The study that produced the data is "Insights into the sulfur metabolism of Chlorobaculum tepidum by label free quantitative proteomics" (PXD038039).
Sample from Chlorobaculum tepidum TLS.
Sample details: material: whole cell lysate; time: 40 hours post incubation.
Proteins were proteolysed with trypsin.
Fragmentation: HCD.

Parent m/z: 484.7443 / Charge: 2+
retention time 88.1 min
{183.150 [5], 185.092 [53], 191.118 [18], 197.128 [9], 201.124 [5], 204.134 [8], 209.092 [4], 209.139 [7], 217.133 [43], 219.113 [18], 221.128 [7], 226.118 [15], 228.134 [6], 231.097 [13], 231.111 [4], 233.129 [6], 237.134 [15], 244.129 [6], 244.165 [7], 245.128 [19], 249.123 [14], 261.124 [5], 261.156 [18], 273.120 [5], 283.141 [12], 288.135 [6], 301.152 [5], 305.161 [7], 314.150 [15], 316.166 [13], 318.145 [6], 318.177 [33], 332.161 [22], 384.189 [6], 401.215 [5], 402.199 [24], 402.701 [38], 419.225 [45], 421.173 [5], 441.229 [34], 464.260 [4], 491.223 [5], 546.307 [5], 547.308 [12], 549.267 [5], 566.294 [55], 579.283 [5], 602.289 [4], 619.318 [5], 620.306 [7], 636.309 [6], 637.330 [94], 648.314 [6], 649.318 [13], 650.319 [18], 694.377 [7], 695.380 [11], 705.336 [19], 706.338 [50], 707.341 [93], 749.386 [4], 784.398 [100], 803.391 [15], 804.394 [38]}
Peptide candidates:
  SPFAFTGNK	0.99
PTMs: none
Formula: C45H65N11O13
Calculated mass: 967.4763 Da
Precursor mass error: -2.4 ppm
Intensity explained: 58%
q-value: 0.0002
Source protein: Glutamine synthetase (glnA, Q8KCK4)
Protein positions: 446-454
Cleavage: one end was not made by the enzyme
Ion assignments: b2 185.092, internal-FA-CO 191.118, internal-PF-CO 217.133, internal-FA 219.113, internal-FT-CO 221.128, internal-FT-H2O 231.111, y2-NH3 244.129, internal-PF 245.128, internal-FT 249.123, y2 261.156, internal-TGN 273.120, y3-NH3 301.152, b3-H2O 314.150, internal-PFA 316.166, y3 318.177, b3 332.161, y7-NH3++ 384.189, y4-H2O 401.215, y4-NH3 402.199, y4 419.225, y8++ 441.229, y5-NH3 549.267, y5 566.294, y6-H2O 619.318, y6-NH3 620.306, y6 637.330, y7 784.398